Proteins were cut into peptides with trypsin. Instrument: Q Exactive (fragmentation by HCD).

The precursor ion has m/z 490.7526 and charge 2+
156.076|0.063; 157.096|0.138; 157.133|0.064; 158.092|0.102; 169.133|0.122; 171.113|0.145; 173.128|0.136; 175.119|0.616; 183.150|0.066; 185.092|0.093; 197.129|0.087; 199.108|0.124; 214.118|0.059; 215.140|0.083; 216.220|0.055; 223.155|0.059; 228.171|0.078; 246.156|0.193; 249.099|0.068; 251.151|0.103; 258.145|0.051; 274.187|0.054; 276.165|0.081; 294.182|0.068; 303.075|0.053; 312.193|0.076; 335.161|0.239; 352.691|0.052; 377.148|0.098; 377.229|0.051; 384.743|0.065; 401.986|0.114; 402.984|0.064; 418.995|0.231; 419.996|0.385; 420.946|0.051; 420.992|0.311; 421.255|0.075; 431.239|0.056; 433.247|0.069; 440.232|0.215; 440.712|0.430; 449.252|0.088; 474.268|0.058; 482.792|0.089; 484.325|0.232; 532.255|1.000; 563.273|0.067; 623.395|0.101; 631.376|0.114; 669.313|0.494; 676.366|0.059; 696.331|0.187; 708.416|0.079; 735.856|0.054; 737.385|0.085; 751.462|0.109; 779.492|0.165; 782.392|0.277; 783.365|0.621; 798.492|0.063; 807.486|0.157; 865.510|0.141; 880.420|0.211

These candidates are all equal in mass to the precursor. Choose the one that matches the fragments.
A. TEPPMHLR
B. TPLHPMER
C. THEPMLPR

TPLHPMER, option B.

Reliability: 0.98
Ion assignments:
m/z 158.09: y1-NH3
m/z 171.11: a2
m/z 175.12: y1
m/z 199.11: b2
m/z 294.18: b3-H2O
m/z 312.19: b3
m/z 335.16: y5++
m/z 421.26: a4
m/z 431.24: b4-H2O
m/z 440.23: y7++
m/z 449.25: b4
m/z 532.26: y4
m/z 669.31: y5
m/z 782.39: y6